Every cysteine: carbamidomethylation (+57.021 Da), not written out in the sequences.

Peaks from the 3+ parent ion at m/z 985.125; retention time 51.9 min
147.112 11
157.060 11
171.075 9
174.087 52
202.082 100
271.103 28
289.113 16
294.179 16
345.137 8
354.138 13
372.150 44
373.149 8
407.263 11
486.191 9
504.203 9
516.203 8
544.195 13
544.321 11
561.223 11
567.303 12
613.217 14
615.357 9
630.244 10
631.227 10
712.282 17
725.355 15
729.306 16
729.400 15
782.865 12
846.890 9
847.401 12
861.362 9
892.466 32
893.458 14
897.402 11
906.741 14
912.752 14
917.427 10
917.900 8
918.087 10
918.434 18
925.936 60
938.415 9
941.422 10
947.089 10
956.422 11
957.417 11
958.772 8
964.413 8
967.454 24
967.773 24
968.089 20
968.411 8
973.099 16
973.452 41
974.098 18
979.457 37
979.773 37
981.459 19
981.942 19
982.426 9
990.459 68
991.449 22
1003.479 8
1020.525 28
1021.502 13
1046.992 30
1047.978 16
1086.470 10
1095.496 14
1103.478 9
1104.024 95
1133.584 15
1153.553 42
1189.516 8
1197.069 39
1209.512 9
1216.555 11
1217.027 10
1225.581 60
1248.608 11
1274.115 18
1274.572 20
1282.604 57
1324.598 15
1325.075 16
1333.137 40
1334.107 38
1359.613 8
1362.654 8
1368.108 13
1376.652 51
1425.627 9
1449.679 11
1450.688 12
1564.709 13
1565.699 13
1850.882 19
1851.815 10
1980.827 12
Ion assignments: 147.11 y1 +K, 294.18 y2 +F, 407.26 y3 +L, 544.32 y4 +H, 615.36 y5 +A, 729.40 y6 +N, 892.47 y7 +Y, 1020.53 y8 +Q, 1133.58 y9 +L, 567.30 y9(2+), 1248.61 y10 +D, 1362.65 y11 +N, 1449.68 y12 +S, 725.36 y12(2+), 1564.71 y13 +D, 782.87 y13(2+), 846.89 y14(2+) +Q, 1850.88 y16 +GT, 925.94 y16(2+), 990.46 y17(2+) +E, 1046.99 y18(2+) +I, 1104.02 y19(2+) +N, 1153.55 y20(2+) +V, 1197.07 y21(2+) +S, 1225.58 y22(2+) +G, 1282.60 y23(2+) +N, 1333.14 y24(2+) +T, 1376.65 y25(2+) +S, 918.09 y25(3+), 202.08 b2 +NS, 289.11 b3 +S, 504.20 b5 +TN, 561.22 b6 +G, 861.36 b9 +SVN, 1103.48 b11 +IE, 1003.48 y8-NH3, 917.43 y16-NH3(2+), 981.46 y17-H2O(2+), 981.94 y17-NH3(2+), 1095.50 y19-NH3(2+), 1216.56 y22-H2O(2+), 1274.12 y23-NH3(2+), 1324.60 y24-NH3(2+), 1368.11 y25-NH3(2+), 271.10 b3-H2O, 372.15 b4-H2O, 486.19 b5-H2O, 544.20 b6-NH3, 630.24 b7-H2O, 631.23 b7-NH3, 729.31 b8-H2O, 956.42 b10-H2O, 957.42 b10-NH3, 1086.47 b11-NH3, 174.09 a2, 979.46 precursor-NH3(3+), 345.14 TQD internal, 1450.69 y12 13C, 1565.70 y13 13C
Ranked matches:
1. NSSTNGSVNIEGTQDSNDLQYNAHLFK | confident
Formula: C123H189N37O48 | From protein: U2 snRNP component prp10 (prp10, Q10178) | Precursor neutral mass: 2952.353 Da

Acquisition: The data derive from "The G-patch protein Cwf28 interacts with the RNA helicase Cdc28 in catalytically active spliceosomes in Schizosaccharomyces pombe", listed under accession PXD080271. Source species: Schizosaccharomyces pombe. Sample conditions: strain: h- cwf28-TAP::KanMX4; genotype: Cwf28 C-terminally TAP-tagged; material: tandem affinity purification eluate from cells; treatment: bait: Cwf28-TAP; medium: YE + 5S, 32 °C; extract: tandem affinity purification, tryptic digest. Cleaved with trypsin. Spectra were recorded on LTQ Orbitrap Elite using HCD fragmentation.